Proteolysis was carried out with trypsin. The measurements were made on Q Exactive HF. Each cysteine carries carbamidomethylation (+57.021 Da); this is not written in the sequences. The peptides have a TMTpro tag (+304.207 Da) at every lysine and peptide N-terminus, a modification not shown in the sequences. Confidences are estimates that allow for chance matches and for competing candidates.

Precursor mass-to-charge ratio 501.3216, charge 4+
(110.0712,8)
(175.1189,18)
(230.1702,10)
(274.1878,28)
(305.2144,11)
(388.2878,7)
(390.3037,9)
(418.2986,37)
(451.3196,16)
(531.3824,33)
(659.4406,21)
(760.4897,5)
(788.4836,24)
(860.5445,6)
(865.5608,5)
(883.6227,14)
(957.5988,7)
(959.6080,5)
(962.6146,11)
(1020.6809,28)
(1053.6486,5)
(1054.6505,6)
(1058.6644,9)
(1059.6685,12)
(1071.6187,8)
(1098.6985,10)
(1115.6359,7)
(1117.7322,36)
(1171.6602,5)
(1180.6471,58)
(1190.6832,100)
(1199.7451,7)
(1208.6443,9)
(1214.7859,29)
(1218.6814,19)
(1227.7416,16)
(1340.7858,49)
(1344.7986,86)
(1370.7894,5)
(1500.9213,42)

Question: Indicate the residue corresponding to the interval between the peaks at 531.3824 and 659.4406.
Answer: Difference 128.0582, in line with glutamine (Q) (residue mass 128.0586).

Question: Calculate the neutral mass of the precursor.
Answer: 2001.257 Da [(m/z − 1.00728) × 4].

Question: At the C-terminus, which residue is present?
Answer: K = lysine.

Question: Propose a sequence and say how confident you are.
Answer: IIQEPPHKK
Reliability: 99%

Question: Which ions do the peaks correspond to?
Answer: 451.3196 -> y1 | 883.6227 -> y2 | 1020.6809 -> y3 | 1117.7322 -> y4 | 1214.7859 -> y5 | 418.2986 -> b1 | 531.3824 -> b2 | 659.4406 -> b3 | 788.4836 -> b4 | 390.3037 -> a1 | 760.4897 -> a4 | 110.0712 -> imm(H) | 305.2144 -> cleaved tag

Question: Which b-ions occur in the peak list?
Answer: b1, b2, b3 and b4.